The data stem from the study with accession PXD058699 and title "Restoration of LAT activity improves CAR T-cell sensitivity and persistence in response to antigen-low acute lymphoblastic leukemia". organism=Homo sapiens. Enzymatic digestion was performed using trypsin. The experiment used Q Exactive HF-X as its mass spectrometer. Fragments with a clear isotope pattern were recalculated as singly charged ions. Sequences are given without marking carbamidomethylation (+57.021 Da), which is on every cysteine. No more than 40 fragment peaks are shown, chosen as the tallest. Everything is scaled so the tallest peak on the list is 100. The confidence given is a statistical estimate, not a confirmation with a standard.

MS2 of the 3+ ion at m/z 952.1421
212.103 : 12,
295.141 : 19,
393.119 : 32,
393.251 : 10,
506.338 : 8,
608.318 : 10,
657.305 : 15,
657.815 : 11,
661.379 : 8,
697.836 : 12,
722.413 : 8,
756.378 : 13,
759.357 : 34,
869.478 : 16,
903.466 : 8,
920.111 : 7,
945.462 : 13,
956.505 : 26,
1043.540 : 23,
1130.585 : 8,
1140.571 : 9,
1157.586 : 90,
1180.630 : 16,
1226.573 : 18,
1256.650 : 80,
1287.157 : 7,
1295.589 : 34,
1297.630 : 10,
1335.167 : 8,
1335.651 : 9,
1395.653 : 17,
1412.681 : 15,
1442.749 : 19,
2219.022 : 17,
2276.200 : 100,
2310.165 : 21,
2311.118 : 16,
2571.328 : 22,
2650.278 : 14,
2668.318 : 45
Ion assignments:
2276.200,y20
1157.586,y10
1256.650,y11
956.505,y8
1043.540,y9
2571.328,y23-NH3
1442.749,y13
1395.653,b12-NH3
869.478,y7
1180.630,y21-NH3++
1412.681,b12
945.462,b8
212.103,int. PN
697.836,b12-H2O++
393.251,y3
1140.571,y10-NH3
506.338,y4
722.413,y6
Candidates, best first:
- S(ph)VPNTPLRPNQQSVVNSSFSELFVK (toss-up)
- SVPNT(ph)PLRPNQQSVVNSSFSELFVK (toss-up)
Localization is not certain.
Protein: Thyroid receptor-interacting protein 11 (TRIP11, Q15643)
Residues: 1842-1866
Protein's organism: Homo sapiens
Measured neutral mass: 2853.404 Da